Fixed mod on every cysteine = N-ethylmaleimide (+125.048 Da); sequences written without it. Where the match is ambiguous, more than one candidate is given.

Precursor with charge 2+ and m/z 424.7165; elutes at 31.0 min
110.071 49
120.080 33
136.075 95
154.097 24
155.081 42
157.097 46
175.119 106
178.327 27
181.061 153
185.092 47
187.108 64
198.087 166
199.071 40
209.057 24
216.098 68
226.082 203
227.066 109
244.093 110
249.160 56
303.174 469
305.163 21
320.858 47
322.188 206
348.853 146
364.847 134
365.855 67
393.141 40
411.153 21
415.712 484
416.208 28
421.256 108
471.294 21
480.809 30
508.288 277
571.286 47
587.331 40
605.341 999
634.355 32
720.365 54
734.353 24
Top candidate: QDPSVFR (almost certain)
Modifications: none; Elemental formula: C37H57N11O12; Monoisotopic mass: 847.4188 Da; Error: -0.4 ppm; Matched intensity: 73%; Backbone bonds with an ion: 6 of 6; Observed mass: 847.418 Da; Order taken from the database: none
Annotation: [(605.34, "y5"), (415.71, "p-H2O++"), (303.17, "y5++"), (508.29, "y4"), (322.19, "y2"), (226.08, "b2-H2O"), (244.09, "b2"), (227.07, "b2-NH3"), (421.26, "y3"), (175.12, "y1"), (216.10, "a2"), (187.11, "int. SV"), (720.37, "y6"), (185.09, "int. PS"), (157.10, "int. PS-CO"), (587.33, "y5-H2O"), (120.08, "immonium F"), (416.21, "p-NH3++"), (411.15, "b4-NH3"), (305.16, "y2-NH3")]

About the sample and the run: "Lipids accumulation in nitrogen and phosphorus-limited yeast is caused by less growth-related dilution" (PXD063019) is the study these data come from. The study's record names Yarrowia lipolytica and Rhodotorula toruloides. The sample: strain: IFO0880; material: cells; method: label-free data-dependent acquisition, Orbitrap Fusion Lumos. Proteolysis was carried out with trypsin. Tandem mass spectra were obtained by HCD.